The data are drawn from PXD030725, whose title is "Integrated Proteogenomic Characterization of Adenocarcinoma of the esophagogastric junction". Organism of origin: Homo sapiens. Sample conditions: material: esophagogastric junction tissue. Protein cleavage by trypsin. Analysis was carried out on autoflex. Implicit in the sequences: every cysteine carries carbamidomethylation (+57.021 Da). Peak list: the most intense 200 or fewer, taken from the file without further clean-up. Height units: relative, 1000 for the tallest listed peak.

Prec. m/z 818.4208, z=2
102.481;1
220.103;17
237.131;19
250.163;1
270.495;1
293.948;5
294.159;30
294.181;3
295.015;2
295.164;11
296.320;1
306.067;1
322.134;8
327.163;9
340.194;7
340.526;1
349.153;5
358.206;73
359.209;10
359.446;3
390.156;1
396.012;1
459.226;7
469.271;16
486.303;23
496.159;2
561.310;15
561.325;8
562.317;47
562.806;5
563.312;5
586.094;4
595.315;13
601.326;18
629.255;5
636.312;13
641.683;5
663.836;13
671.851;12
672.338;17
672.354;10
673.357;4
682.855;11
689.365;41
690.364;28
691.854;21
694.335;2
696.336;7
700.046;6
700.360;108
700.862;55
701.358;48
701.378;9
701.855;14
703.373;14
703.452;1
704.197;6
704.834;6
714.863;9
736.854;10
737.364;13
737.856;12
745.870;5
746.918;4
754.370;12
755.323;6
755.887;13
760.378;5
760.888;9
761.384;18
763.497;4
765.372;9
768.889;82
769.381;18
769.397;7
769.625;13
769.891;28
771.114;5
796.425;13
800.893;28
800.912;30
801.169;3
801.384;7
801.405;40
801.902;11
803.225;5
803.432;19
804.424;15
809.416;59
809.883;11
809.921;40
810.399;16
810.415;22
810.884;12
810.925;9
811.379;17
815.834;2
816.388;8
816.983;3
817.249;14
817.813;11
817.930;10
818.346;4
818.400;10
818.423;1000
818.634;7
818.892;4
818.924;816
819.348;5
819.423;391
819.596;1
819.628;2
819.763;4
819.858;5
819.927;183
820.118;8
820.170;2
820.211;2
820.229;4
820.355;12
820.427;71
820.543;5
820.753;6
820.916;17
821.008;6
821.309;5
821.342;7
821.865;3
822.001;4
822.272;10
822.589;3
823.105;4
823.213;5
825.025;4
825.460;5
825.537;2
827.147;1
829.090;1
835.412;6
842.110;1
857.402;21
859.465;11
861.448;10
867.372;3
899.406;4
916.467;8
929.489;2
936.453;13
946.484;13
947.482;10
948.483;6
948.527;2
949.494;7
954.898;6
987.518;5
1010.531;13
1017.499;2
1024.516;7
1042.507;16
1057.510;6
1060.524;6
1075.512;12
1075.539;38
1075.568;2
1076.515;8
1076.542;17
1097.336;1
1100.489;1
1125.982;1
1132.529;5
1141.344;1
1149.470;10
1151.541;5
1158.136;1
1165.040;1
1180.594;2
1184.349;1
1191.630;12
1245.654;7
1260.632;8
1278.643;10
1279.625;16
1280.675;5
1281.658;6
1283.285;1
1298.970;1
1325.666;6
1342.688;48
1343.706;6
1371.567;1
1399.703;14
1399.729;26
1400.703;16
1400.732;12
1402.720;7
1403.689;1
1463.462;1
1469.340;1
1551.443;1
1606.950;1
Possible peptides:
* VHGPGIQSGTTN[Deamidated]KPNK (favoured)
* VHGPGIQ[Deamidated]SGTTNKPNK (outside chance)
Protein's organism: Homo sapiens
Measured neutral mass: 1634.827 Da
Fragment annotation under the best match:
237.13: b2
294.16: b3
295.16: b3 iso1
358.21: y3
359.21: y3 iso1
459.23: b10-17^2
469.27: y4-17
486.30: y4
561.31: b6
601.33: y5
671.85: y13^2
672.34: b7-17
672.35: y13^2 iso1
689.37: b7
690.36: b7 iso1
691.85: y14-17^2
700.36: y14^2
700.86: y14^2 iso1
701.36: y14^2 iso2
701.86: y14^2 iso3
736.85: b15-17^2
760.38: y15-17^2
768.89: y15^2
769.40: y15^2 iso1
803.43: y7
809.42: precursor-18^2
809.92: precursor-18^2 iso1
810.42: precursor-18^2 iso2
816.39: b9-17
818.42: precursor^2
818.92: precursor^2 iso1
819.42: precursor^2 iso2
916.47: b10-18
1017.50: b11-18
1057.51: y10-18
1075.54: y10
1076.54: y10 iso1
1132.53: b12-18
1245.65: y12
1260.63: b13-18
1278.64: b13
1325.67: y13-17
1342.69: y13
1399.73: y14
1400.73: y14 iso1